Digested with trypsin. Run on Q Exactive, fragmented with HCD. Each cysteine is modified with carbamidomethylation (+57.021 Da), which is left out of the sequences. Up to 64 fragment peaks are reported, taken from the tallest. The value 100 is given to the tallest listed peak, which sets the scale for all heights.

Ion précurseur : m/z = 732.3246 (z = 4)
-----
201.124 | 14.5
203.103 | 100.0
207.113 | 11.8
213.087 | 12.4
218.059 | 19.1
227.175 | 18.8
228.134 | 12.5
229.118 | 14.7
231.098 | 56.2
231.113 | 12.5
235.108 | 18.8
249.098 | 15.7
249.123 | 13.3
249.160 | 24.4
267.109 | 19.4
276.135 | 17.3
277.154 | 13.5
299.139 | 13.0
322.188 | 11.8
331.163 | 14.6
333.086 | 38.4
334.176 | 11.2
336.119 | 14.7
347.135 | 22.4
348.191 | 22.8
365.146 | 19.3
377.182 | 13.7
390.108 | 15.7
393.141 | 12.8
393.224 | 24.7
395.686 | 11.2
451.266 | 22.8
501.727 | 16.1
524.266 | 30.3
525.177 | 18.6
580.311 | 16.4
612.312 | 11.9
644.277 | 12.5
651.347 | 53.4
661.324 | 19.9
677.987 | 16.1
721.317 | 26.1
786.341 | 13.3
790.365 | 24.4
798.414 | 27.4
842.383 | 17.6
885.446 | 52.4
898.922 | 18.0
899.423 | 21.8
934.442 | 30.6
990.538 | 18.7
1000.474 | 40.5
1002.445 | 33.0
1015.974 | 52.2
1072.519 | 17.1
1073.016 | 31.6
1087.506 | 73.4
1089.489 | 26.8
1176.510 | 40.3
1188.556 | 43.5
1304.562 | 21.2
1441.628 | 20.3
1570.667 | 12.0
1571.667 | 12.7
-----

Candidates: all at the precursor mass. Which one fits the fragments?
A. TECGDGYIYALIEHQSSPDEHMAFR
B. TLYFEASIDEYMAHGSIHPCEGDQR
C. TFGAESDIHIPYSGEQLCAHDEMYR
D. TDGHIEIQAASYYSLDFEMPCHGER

Option A, TECGDGYIYALIEHQSSPDEHMAFR. Ion matches (b and y): 20 for A, 0 for B, 2 for C and 0 for D.

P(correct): 0.99
Peak annotations: a2 at 203.103, internal-YA-CO at 207.113, b2-H2O at 213.087, internal-CG at 218.059, internal-LI at 227.175, b2 at 231.098, internal-YA at 235.108, internal-EH-H2O at 249.098, internal-YI-CO at 249.160, internal-EH at 267.109, internal-YI at 277.154, y2 at 322.188, y5²⁺ at 331.163, internal-CGD at 333.086, internal-GYI at 334.176, internal-DGY at 336.119, internal-IYA at 348.191, internal-CGDG at 390.108, internal-GDGY at 393.141, y3 at 393.224, y6²⁺ at 395.686, y8²⁺ at 501.727, y4 at 524.266, y11-NH3²⁺ at 644.277, y5 at 661.324, y12²⁺ at 721.317, y6 at 790.365, y14²⁺ at 842.383, y15²⁺ at 898.922, y15²⁺ 13C at 899.423, y16²⁺ at 934.442, y8 at 1002.445, y17²⁺ at 1015.974, y18²⁺ at 1072.519, y18²⁺ 13C at 1073.016, y10 at 1176.510, y11 at 1304.562, y12 at 1441.628, y13 at 1570.667, y13 13C at 1571.667